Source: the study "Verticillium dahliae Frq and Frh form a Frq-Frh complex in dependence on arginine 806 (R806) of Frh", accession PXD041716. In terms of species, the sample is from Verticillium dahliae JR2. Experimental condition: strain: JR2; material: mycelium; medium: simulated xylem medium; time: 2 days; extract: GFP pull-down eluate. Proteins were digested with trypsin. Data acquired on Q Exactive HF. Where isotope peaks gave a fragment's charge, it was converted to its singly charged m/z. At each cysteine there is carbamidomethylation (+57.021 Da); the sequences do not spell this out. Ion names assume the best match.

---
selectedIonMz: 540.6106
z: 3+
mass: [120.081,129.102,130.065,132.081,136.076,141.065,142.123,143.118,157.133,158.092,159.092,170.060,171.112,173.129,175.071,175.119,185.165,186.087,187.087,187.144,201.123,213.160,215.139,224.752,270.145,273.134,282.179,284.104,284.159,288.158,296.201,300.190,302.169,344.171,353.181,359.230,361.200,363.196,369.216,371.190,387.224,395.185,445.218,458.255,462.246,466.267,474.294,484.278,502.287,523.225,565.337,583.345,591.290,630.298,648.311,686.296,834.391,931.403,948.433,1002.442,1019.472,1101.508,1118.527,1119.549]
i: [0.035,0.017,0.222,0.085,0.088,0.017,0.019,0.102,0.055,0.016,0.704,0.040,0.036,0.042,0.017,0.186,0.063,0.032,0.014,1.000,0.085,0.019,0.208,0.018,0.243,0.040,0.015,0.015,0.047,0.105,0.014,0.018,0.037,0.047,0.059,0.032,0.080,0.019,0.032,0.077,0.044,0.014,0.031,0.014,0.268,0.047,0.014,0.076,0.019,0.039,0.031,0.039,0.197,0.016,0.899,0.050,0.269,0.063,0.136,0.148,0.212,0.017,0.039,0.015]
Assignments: 175.119 y1 +R; 361.200 y2 +W; 462.246 y3 +T; 591.290 y4 +E; 648.311 y5 +G; 834.391 y6 +W; 948.433 y7 +N; 1019.472 y8 +A; 215.139 b2 +TL; 302.169 b3 +S; 502.287 b5 +SL; 158.092 y1-NH3; 344.171 y2-NH3; 445.218 y3-NH3; 630.298 y5-H2O; 931.403 y7-NH3; 1002.442 y8-NH3; 1101.508 y9-NH3; 284.159 b3-H2O; 371.190 b4-H2O; 484.278 b5-H2O; 583.345 b6-H2O; 187.144 a2; 474.294 a5; 143.118 int VA-CO; 171.112 int VA; 173.129 int LS-CO; 175.071 int SS; 185.165 int LV-CO; 186.087 int AN; 201.123 int LS; 213.160 int LV; 270.145 int LSS-H2O; 282.179 int SLV-H2O; 288.158 int LSS; 300.190 int SLV; 387.224 int SSLV; 159.092 imm. W
Interpretation: TLSSLVANWGETWR - 99%
Chemical formula: C73H110N20O22 | Error: -0.2 ppm | Matched intensity: 84% | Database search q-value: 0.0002 | Source protein: Mandelate racemase/muconate lactonizing enzyme C-terminal domain-containing protein (BJF96_g3014, A0A2J8F7A9) | Location: 79-92 | Observed mass: 1618.810 Da | Residues the ladder does not order: T1-L2, S4-L5